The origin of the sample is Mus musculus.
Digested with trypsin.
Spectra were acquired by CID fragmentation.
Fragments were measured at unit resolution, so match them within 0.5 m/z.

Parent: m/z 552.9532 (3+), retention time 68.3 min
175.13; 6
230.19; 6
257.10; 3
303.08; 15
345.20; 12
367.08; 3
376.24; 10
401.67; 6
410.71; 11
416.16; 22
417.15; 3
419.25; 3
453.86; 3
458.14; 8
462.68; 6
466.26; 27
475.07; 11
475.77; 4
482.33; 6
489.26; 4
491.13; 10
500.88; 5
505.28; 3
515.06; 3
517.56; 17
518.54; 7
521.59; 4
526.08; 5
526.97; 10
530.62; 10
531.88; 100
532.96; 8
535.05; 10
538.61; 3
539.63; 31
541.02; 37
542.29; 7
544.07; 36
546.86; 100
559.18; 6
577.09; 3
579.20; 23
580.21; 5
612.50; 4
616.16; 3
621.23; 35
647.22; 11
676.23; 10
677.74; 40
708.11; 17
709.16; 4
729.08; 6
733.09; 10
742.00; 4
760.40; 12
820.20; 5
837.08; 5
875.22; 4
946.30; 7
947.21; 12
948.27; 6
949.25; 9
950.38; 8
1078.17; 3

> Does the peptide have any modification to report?
Yes (a TMT 6/10/11-plex tag on the N-terminus).

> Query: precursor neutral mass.
1655.838 Da, calculated as (m/z − 1.00728) × 3.

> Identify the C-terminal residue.
That is arginine (R).

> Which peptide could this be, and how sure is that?
[+229.1629]-SVPYGSEEYLQR
Match confidence: 99%
Other possibilities: nothing close

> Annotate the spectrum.
546.86: precursor-H2O 3+
677.74: b10 2+
621.23: y10 2+ or b9 2+
539.63: b8 2+
466.26: b7-H2O 2+
579.20: y4
416.16: y3 or b2
708.11: y5
303.08: y2
475.07: b7 2+
530.62: b8-H2O 2+
676.23: b4
491.13: y8 2+
949.25: b7
175.13: y1
462.68: y7 2+
401.67: b6-H2O 2+
580.21: y4 M+1
709.16: y5 M+1
419.25: y6 2+

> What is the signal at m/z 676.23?
That peak, m/z 676.23, is b4: the first 4 residues (SVPY), charge 1+.

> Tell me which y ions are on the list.
y1, y2, y4, y5, y6, y7 and y8.